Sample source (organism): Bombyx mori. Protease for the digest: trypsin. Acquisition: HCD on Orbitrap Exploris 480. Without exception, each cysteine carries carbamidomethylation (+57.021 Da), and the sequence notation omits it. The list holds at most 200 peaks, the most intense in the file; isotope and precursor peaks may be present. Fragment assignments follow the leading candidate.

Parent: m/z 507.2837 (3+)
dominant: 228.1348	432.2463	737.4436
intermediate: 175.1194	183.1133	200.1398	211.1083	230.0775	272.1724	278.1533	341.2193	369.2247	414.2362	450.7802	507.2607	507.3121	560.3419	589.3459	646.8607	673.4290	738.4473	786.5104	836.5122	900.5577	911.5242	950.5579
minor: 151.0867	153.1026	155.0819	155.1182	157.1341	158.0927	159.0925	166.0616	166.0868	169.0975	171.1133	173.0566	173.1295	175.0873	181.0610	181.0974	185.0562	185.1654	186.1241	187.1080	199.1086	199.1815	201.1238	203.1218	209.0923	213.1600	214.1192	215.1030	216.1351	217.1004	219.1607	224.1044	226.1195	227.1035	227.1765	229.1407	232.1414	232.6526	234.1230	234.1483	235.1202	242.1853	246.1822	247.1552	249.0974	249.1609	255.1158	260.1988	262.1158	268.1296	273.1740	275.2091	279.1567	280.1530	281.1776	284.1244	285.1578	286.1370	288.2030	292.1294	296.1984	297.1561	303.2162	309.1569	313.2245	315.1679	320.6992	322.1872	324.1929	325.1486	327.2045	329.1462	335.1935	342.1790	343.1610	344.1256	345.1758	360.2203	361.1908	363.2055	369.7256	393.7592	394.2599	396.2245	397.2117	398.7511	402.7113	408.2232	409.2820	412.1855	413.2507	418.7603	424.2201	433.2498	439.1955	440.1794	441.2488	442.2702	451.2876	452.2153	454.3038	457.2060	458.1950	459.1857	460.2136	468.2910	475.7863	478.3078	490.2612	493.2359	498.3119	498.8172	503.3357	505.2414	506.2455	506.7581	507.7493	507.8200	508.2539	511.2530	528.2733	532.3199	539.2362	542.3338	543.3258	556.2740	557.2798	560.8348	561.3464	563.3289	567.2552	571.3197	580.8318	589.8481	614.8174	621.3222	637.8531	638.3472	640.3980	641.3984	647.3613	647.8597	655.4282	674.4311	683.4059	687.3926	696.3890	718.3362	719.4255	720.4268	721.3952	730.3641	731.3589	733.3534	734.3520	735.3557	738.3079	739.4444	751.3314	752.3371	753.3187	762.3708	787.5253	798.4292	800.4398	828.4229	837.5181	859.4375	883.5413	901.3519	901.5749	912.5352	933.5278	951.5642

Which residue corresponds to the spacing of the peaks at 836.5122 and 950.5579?
The difference is 114.0457, which corresponds to asparagine (N), residue mass 114.0429.

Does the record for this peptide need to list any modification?
No reportable modification.

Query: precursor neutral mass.
1518.829 Da, where the mass equals 3 times (m/z − 1.00728).

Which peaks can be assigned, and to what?
  175.1194 y1 +R
  303.2162 y2 +K
  503.3357 y4 +SI
  640.3980 y5 +H
  320.6992 y5²⁺
  737.4436 y6 +P
  369.2247 y6²⁺
  836.5122 y7 +V
  418.7603 y7²⁺
  950.5579 y8 +N
  475.7863 y8²⁺
  532.3199 y9²⁺ +L
  560.8348 y10²⁺ +G
  589.3459 y11²⁺ +G
  646.8607 y12²⁺ +D
  696.3890 y13²⁺ +V
  228.1348 b3 +GAV
  343.1610 b4 +D
  457.2060 b6 +GG
  158.0927 y1-NH3
  360.2203 y6-H2O²⁺
  933.5278 y8-NH3
  580.8318 y11-NH3²⁺
  637.8531 y12-H2O²⁺
  638.3472 y12-NH3²⁺
  687.3926 y13-H2O²⁺
  325.1486 b4-H2O
  439.1955 b6-H2O
  200.1398 a3
  315.1679 a4
  230.0775 int. DGG
  285.1578 int. GLN
  327.2045 int. LNV
  329.1462 int. VDGG
  342.1790 int. GGLN
  563.3289 int. PHSIK
  229.1407 b3 M+1
  369.7256 y6²⁺ M+1
  589.8481 y11²⁺ M+1
  641.3984 y5 M+1
  647.3613 y12²⁺ M+1
  647.8597 y12²⁺ M+2
  738.4473 y6 M+1
  739.4444 y6 M+2
  837.5181 y7 M+1
  951.5642 y8 M+1

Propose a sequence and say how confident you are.
1. GAVDGGLNVPHSIKR	0.99

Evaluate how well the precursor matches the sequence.
The calculated m/z is 507.2828, so the error is +1.7 ppm.